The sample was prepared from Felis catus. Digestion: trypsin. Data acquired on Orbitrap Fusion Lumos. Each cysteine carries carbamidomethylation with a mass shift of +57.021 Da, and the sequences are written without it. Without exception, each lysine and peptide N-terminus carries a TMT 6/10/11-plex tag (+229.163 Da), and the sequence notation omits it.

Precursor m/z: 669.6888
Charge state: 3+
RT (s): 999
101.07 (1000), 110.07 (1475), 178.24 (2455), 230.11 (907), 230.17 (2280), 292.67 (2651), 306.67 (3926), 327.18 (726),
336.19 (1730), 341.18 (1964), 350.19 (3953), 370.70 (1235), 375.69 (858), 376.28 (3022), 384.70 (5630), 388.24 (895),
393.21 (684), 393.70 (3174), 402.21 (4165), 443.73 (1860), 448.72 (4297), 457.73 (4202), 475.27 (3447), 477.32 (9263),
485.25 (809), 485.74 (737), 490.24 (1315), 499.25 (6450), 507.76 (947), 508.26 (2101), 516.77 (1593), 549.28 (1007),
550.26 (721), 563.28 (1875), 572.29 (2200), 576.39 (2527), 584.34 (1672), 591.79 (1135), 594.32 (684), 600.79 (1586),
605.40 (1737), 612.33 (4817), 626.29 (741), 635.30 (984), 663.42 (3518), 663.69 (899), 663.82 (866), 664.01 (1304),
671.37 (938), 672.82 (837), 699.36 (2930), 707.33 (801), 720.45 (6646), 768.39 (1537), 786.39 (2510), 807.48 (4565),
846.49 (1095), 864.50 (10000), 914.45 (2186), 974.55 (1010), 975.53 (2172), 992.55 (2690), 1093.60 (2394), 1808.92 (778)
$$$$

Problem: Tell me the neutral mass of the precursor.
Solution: (m/z − 1.00728) × 3 = 2006.045 Da.

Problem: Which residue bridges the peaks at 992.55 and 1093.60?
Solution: The gap is 101.05, which matches threonine (T), residue mass 101.05.

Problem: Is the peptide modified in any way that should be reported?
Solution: Nope.

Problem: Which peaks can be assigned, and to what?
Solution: 376.28: y1 | 477.32: y2 | 576.39: y3 | 663.42: y4 | 720.45: y5 | 807.48: y6 | 864.50: y7 | 992.55: y8 | 1093.60: y9 | 388.24: b2 | 475.27: b3 | 612.33: b4 | 306.67: b4^2+ | 699.36: b5 | 350.19: b5^2+ | 786.39: b6 | 393.70: b6^2+ | 914.45: b7 | 457.73: b7^2+ | 508.26: b8^2+ | 572.29: b9^2+ | 600.79: b10^2+ | 672.82: b12^2+ | 846.49: y7-H2O | 974.55: y8-H2O | 975.53: y8-NH3 | 594.32: b4-H2O | 341.18: b5-H2O^2+ | 768.39: b6-H2O | 384.70: b6-H2O^2+ | 448.72: b7-H2O^2+ | 499.25: b8-H2O^2+ | 563.28: b9-H2O^2+ | 591.79: b10-H2O^2+ | 635.30: b11-H2O^2+ | 663.82: b12-H2O^2+ | 707.33: b13-H2O^2+ | 584.34: a4 | 671.37: a5 | 663.69: parent-H2O^3+ | 664.01: parent-NH3^3+ | 230.11: internal QT | 101.07: Imm-Q | 110.07: Imm-H | 230.17: whole tag

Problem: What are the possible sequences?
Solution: ASSHSSQTQGSGSVTK
Probability correct: 99%

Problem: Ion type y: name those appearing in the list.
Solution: y1, y2, y3, y4, y5, y6, y7, y8 and y9.

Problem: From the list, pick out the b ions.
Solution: b2, b3, b4, b5, b6, b7, b8, b9, b10 and b12.